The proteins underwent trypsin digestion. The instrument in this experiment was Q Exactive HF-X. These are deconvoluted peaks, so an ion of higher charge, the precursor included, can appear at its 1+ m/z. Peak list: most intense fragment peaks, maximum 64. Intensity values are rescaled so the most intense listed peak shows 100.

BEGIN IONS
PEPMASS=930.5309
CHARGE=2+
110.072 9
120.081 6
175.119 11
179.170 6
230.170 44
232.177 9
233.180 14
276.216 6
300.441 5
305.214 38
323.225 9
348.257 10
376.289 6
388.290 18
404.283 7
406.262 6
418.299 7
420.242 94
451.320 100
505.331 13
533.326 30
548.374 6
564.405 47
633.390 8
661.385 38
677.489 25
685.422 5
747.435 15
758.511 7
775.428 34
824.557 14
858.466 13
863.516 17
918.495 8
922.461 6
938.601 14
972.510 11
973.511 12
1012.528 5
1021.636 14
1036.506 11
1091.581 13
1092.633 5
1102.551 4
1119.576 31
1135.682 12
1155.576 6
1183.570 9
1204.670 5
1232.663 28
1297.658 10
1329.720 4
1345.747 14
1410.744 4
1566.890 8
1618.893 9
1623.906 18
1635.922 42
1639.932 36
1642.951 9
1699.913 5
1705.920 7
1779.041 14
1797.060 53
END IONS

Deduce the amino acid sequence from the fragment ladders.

The precursor ion at m/z 930.5309 carries charge 2+, so its neutral mass is 1859.047 Da.

y ladder, starting at 19.018 for water plus a proton, read from the C-terminus:
y1 451.320: +432.302 = K(+304.21)
y2 564.405: +113.085 = L/I
y3 677.489: +113.084 = L/I
y4 824.557: +147.068 = F
y5 938.601: +114.044 = N
Beyond the last y ion, up to the whole peptide (MH+): 921.45 = residues not identified by this step

b-ion ladder, read starting at the N-terminus, from a single proton (1.007):
b1 420.242: +419.235 = D with the terminal +304.21
b2 533.326: +113.084 = L/I
b3 661.385: +128.059 = Q
b4 775.428: +114.043 = N
b5 922.461: +147.033 = M(+15.99)
b6 1036.506: +114.045 = N
b7 1183.570: +147.064 = F
From the last b ion to the whole peptide (MH+, less water): 658.47 = residues not identified by this step

The peptide [TMTpro]-DIQNM[Oxidation]NFLLK[TMTpro] is the match, with a theoretical mass of 1859.047 Da. Telling L from I takes more than these masses.

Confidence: confident, 99%
Peaks accounted for: y1 = 451.320, y2 = 564.405, y3 = 677.489, y4 = 824.557, y5 = 938.601, b1 = 420.242, b2 = 533.326, b3 = 661.385, b4 = 775.428, b5 = 922.461, b6 = 1036.506, b7 = 1183.570, y6-64 = 1021.636, y7-64 = 1135.682, b5-64 = 858.466, b6-64 = 972.510, b7-64 = 1119.576, b8-64 = 1232.663, b9-64 = 1345.747, a2 = 505.331, a3 = 633.390, a4 = 747.435, a7 = 1155.576, immonium F = 120.081, intact tag = 305.214, b6-64 13C = 973.511